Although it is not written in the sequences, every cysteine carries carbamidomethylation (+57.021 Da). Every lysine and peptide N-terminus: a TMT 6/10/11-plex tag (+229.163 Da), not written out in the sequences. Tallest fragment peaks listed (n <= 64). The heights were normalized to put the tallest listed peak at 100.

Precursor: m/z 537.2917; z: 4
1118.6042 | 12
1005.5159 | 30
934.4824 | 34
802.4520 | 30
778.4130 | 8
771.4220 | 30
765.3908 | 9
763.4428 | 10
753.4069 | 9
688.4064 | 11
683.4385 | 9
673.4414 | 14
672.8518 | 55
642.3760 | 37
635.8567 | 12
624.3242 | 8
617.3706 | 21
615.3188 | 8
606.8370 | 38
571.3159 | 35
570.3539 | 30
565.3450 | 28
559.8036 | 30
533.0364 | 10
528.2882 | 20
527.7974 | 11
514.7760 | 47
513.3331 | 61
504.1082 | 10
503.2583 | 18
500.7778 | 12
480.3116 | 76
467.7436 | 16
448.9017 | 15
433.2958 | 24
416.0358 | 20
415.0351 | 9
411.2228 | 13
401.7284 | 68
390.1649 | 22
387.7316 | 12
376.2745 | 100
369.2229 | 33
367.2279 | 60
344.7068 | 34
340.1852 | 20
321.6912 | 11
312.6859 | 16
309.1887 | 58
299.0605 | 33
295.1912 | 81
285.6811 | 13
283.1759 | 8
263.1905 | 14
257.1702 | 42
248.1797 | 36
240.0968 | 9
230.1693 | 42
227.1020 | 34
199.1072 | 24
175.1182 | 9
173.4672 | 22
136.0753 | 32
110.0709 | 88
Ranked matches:
- HIHANPELAYEEHK 99%
Formula: C91[13C]8H150N24[15N]2O27 | Theoretical neutral mass: 2145.1373 Da | Cleavages seen: 13 of 13 | Protein match: Peptidase M20 domain-containing protein 2 (CTHT_0068640, G0SH44) | Residues whose order the peaks leave open: none
Assigned peaks: 376.2745: y1+ | 110.0709: H immonium | 480.3116: b2+ | 401.7284: b5++ | 513.3331: y2+ | 367.2279: b1+ | 309.1887: b3++ | 672.8518: y9++ | 514.7760: b7++ | 257.1702: y2++ | 230.1693: cleaved tag | 606.8370: b9++ | 642.3760: y3+ | 571.3159: b8++ | 934.4824: y5+ | 227.1020: int. PE | 344.7068: b4++ | 136.0753: Y immonium | 559.8036: y7++ | 802.4520: b5+ | 1005.5159: y6+ | 771.4220: y4+ | 199.1072: int. PE-CO | 617.3706: b3+ | 340.1852: int. PEL | 503.2583: y6++ | 312.6859: y3-H2O++ | 467.7436: y5++ | 448.9017: y9+++ | 411.2228: int. PELA | 1118.6042: y7+ | 321.6912: y3++ | 688.4064: b4+ | 533.0364: precursor-NH3++++ | 753.4069: y4-H2O+ | 765.3908: y11++ | 624.3242: y8++ | 615.3188: y8-H2O++

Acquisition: The biological material was derived from Thermochaetoides thermophila. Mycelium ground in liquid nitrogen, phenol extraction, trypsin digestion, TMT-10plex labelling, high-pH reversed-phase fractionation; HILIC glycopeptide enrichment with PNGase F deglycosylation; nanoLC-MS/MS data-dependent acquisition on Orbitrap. The sample: strain: CGMCC 3.17990; material: mycelium; medium: CCM medium; time: 3 days growth; temperature: 30, 50 and 55 °C mixed in one TMT set; fraction: 9. Protease used: trypsin. Instrument: Q Exactive Plus, HCD.